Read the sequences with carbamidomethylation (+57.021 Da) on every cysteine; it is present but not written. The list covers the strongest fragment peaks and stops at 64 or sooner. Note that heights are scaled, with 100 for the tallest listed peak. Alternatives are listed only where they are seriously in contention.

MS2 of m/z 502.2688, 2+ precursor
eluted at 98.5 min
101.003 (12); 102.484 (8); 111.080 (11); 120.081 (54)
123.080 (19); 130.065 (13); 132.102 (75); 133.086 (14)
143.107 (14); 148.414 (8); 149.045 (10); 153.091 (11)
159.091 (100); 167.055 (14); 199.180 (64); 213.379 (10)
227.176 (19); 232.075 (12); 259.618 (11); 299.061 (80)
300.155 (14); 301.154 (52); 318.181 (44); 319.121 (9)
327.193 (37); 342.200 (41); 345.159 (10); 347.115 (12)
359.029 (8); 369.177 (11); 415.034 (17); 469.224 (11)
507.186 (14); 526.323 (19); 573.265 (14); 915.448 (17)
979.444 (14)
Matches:
1. LLDIACWI 0.98
Modifications: only the fixed ones
Calculated mass: 1002.5208 Da
Error: +2.2 ppm
Intensity explained: 46%
Backbone bonds with an ion: 5 of 7
Protein: Cathepsin D (CTSD, P07339)
Location: 112-119
Organism: Homo sapiens
Neutral mass: 1002.523 Da
Identified fragments: 132.102 is y1; 318.181 is y2; 227.176 is b2; 342.200 is b3; 526.323 is b5; 199.180 is a2; 232.075 is internal-AC; 300.155 is internal-DIA; 319.121 is internal-CW-CO; 345.159 is internal-IAC; 347.115 is internal-CW; 159.091 is W immonium

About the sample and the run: Material from Homo sapiens was analysed. Sample details: material: tracheal aspirate; clinical group: intubated premature infant with lung injury. Digest: trypsin. The instrument was Q Exactive, and the fragmentation method was HCD.